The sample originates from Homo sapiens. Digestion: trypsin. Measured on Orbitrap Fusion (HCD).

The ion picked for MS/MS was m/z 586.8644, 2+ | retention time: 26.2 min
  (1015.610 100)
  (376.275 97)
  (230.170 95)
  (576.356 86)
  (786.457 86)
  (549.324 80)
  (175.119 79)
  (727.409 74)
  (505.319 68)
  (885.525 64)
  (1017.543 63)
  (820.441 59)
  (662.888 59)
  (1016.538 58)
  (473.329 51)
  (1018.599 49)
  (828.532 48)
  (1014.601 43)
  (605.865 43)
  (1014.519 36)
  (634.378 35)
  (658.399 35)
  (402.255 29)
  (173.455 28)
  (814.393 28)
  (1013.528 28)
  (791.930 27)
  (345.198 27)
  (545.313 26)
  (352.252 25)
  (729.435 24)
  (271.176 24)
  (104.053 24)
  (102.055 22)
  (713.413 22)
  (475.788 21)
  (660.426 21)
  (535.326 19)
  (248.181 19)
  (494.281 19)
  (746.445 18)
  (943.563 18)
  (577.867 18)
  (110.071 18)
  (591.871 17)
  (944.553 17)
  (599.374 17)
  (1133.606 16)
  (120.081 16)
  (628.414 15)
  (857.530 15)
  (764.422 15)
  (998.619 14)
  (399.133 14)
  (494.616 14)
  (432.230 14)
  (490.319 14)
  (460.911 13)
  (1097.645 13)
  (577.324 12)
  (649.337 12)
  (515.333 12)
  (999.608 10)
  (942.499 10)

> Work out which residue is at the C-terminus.
The residue is arginine (R).

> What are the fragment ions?
175.119,y1 +R
515.333,y5
628.414,y6 +I
828.532,y8 +SL
345.198,b1 +[+229.1629]-D
432.230,b2 +S
545.313,b3 +L
658.399,b4 +I
729.435,b5 +A
786.457,b6 +G
885.525,b7 +V
998.619,b8 +I
271.176,y2-NH3
857.530,a7
230.170,tag ion

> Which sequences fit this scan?
[+229.1629]-DSLIAGVIR
Conf.: 99%
Runners-up: none

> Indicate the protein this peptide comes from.
TBC1 domain family member 17 (TBC1D17, Q9HA65), residues 28 to 36.

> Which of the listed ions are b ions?
b1, b2, b3, b4, b5, b6, b7 and b8.

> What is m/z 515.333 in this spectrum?
m/z 515.333 is labelled y5, which refers to the last 5 residues (AGVIR), charge 1+.